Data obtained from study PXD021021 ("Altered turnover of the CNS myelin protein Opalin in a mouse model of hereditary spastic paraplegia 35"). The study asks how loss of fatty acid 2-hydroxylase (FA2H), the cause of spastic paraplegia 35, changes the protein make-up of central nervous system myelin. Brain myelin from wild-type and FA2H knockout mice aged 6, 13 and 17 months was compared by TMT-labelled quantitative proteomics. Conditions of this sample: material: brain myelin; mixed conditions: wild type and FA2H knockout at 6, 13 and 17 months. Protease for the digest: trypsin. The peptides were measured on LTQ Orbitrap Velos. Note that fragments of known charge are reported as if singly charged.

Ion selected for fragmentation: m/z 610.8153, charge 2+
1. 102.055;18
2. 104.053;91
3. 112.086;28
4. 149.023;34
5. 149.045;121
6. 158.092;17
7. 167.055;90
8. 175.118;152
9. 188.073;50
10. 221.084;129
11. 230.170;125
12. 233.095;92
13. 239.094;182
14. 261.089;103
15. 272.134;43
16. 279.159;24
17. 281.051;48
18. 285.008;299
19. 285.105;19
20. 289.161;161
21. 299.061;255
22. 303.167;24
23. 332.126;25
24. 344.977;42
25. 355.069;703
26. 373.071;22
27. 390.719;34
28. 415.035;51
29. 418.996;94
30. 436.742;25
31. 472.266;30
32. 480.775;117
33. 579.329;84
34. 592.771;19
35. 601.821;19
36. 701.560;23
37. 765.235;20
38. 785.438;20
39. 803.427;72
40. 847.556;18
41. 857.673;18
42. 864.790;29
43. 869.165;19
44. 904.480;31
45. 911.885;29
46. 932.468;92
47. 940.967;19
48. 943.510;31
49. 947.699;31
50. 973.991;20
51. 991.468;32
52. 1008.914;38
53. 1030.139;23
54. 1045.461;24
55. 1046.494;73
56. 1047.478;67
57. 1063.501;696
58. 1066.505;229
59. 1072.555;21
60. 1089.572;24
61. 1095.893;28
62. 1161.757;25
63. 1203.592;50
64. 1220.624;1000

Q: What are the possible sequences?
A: MEANK[TMT6plex]ENR
P(correct): 99%

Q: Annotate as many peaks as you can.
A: 175.118 is y1, 289.161 is y2, 480.775 is y6^2, 261.089 is b2, 332.126 is b3, 803.427 is b5, 932.468 is b6, 158.092 is y1-NH3, 272.134 is y2-NH3, 436.742 is y5-NH3^2, 943.510 is y6-NH3, 1072.555 is y7-NH3, 233.095 is a2, 1220.624 is p, 102.055 is imm E, 104.053 is imm M, 112.086 is imm R-NH3, 230.170 is cleaved tag

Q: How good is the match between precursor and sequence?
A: The calculated m/z comes out at 610.8164, for an error of -1.8 ppm.

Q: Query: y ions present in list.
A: y1, y2 and y6.

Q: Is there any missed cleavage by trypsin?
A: The peptide has 1, after K5.

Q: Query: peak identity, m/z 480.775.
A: The signal at m/z 480.775 is annotated y6^2: the last 6 residues (ANKENR), charge 2+.